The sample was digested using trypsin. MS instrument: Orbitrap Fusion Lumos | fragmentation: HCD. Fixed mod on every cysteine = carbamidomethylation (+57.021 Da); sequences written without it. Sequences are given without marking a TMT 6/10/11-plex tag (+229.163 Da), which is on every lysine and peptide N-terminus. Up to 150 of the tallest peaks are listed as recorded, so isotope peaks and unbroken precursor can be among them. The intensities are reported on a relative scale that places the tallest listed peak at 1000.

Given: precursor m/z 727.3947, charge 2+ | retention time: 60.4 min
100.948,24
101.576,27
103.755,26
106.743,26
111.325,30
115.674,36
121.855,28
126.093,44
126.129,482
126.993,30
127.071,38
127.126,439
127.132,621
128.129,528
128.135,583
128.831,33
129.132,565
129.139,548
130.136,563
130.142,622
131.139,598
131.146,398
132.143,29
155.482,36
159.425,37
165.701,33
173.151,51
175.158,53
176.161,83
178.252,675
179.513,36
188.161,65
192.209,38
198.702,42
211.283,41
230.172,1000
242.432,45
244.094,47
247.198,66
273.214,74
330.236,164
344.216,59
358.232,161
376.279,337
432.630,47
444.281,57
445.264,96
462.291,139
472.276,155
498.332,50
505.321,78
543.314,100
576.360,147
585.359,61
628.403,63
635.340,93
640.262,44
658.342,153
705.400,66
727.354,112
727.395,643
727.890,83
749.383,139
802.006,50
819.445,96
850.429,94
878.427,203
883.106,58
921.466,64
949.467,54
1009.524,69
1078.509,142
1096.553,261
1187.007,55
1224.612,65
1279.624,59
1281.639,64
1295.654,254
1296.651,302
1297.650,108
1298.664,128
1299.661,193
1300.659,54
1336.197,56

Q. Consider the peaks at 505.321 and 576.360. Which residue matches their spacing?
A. The gap equals 71.039 and corresponds to alanine (A), which has a residue mass of 71.037.

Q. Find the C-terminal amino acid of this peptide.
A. That is lysine (K).

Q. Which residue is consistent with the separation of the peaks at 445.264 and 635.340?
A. Subtraction gives 190.076, which matches the residue mass of tryptophan (W) with oxidation to kynurenine (190.074).

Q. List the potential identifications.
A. QSW[+3.9949]NEAEK - very likely

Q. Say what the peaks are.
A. y1 (376.28) | y2 (505.32) | y3 (576.36) | y4 (705.40) | y5 (819.45) | y6 (1009.52) | y7 (1096.55) | b1 (358.23) | b2 (445.26) | b3 (635.34) | b4 (749.38) | b5 (878.43) | b6 (949.47) | b7 (1078.51) | a1 (330.24) | a5 (850.43) | a6 (921.47) | parent²⁺ (727.40) | cleaved tag (230.17) | reporter ion (126.13) | reporter ion (127.13) | reporter ion (127.13) | reporter ion (128.13) | reporter ion (128.14) | reporter ion (129.13) | reporter ion (129.14) | reporter ion (130.14) | reporter ion (130.14) | reporter ion (131.14) | reporter ion (131.15) | reporter ion M+1 (132.14) | parent²⁺ M+1 (727.89)

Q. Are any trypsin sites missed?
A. No.

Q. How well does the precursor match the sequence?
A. The deviation from the calculated m/z of 727.3880 is +9.2 ppm.

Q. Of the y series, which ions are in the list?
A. y1, y2, y3, y4, y5, y6 and y7.